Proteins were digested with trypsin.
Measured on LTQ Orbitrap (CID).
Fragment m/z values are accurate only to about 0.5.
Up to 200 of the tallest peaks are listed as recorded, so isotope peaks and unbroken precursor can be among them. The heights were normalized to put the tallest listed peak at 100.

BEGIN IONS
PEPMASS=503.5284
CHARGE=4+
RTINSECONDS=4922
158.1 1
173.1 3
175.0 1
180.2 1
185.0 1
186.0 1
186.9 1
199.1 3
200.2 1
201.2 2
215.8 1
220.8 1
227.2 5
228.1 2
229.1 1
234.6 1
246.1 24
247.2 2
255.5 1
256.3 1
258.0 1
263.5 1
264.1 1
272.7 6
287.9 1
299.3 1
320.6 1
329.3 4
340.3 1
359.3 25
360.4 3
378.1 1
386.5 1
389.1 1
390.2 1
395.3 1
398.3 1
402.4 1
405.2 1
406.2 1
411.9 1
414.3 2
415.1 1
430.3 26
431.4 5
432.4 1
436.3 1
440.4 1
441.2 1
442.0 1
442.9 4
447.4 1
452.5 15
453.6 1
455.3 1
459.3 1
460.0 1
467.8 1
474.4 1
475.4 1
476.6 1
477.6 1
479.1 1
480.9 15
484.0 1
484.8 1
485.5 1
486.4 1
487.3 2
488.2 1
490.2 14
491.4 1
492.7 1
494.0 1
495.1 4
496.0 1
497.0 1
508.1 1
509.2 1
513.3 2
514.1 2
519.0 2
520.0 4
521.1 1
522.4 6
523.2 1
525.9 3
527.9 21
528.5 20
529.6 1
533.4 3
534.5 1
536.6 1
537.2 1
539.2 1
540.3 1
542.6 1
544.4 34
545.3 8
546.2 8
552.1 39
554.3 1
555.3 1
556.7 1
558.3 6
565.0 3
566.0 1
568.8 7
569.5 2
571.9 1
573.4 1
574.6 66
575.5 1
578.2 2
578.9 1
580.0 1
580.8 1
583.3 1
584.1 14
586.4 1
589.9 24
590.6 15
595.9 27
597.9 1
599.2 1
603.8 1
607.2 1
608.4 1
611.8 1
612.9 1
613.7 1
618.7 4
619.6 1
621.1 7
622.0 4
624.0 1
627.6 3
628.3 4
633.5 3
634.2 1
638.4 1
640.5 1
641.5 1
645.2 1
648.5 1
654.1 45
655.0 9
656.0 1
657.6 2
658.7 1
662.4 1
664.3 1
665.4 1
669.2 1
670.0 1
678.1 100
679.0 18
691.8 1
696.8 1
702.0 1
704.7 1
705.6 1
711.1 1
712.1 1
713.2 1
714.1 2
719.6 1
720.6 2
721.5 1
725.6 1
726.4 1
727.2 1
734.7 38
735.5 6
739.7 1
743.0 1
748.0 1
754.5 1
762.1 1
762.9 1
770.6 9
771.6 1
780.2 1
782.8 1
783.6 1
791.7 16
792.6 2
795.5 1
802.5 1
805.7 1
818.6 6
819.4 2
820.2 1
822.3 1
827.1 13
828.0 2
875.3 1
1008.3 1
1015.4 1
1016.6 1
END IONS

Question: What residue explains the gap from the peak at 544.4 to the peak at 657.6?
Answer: A gap of 113.2 fits leucine or isoleucine (L/I), residue mass 113.1.

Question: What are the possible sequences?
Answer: LLLPHYRDTMNINALAR
Confidence: very strong, 99%

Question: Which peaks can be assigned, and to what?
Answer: {"199.1": "a2", "227.2": "b2", "246.1": "y2", "272.7": "y5(2+)", "329.3": "y6(2+)", "359.3": "y3", "360.4": "y3 iso1", "430.3": "y4", "431.4": "y4 iso1", "490.2": "b12(3+)", "544.4": "y5", "545.3": "y5 iso1", "552.1": "b14(3+) or y14-H2O(3+)", "595.9": "y15(3+)", "657.6": "y6", "658.7": "y6 iso1", "678.1": "b11(2+)", "734.7": "b12(2+)", "791.7": "b13(2+)", "827.1": "b14(2+)"}

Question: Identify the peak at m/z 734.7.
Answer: The ion observed at m/z 734.7 is b12(2+). It represents the first 12 residues (LLLPHYRDTMNI), charge 2+.

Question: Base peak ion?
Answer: Peak m/z 678.1 -> b11(2+): the first 11 residues (LLLPHYRDTMN), charge 2+.

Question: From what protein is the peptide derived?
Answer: Lipoxygenase (KIW84_045826, A0A9D5ASB0, Pisum sativum), residues 556 to 572 (not unique: other genes encoding it, 4).

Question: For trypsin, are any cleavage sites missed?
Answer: Missed after R7; count 1.